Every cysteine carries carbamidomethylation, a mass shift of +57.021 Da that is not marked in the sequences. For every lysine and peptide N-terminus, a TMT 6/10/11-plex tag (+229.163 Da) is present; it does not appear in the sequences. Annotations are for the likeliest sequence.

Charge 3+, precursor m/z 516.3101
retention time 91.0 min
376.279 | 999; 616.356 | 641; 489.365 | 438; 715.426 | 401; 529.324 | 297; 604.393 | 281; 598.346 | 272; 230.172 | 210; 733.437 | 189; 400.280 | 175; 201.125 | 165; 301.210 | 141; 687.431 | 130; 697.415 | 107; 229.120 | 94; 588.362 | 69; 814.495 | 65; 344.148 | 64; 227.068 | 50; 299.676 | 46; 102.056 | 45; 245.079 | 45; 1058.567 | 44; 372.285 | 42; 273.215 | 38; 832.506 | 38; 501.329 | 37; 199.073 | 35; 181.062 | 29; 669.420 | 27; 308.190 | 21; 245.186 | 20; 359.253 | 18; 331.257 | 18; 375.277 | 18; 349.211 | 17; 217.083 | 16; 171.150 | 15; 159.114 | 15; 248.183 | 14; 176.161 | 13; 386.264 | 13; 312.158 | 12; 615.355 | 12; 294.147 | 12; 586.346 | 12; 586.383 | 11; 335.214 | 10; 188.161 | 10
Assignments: 376.279 is y1+ +K, 489.365 is y2+ +I, 245.186 is y2++, 604.393 is y3+ +D, 733.437 is y4+ +E, 832.506 is y5+ +V, 301.210 is b1+ +A, 400.280 is b2+ +V, 529.324 is b3+ +E, 616.356 is b4+ +S, 715.426 is b5+ +V, 814.495 is b6+ +V, 1058.567 is b8+ +ED, 359.253 is y1-NH3+, 586.383 is y3-H2O+, 615.355 is y9-NH3++, 598.346 is b4-H2O+, 697.415 is b5-H2O+, 273.215 is a1+, 372.285 is a2+, 501.329 is a3+, 588.362 is a4+, 687.431 is a5+, 199.073 is int ES-H2O, 201.125 is int VE-CO, 217.083 is int ES, 227.068 is int ED-H2O, 229.120 is int VE, 245.079 is int ED, 344.148 is int VED, 102.056 is imm E, 230.172 is intact tag
Top hit: AVESVVEDIK
How sure: 99%
Modified residues: only the fixed ones
Molecular formula: C63[13C]8H121N13[15N]2O22
Explained intensity: 95%
Backbone bonds with an ion: 9 of 9
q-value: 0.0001
Protein: Chaperonin GroEL (groEL, B8FNT7)
Position in protein: 122-131
Organism: Desulfitobacterium hafniense

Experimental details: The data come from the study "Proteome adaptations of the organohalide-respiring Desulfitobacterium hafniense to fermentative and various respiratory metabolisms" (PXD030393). The material is from Desulfitobacterium hafniense DCB-2. Recorded for this sample: strain: DCB-2; material: cells; extract: OFF-Gel peptide fraction; fraction: 01. Digest: trypsin. Which instrument and fragmentation? Orbitrap Fusion Lumos and HCD.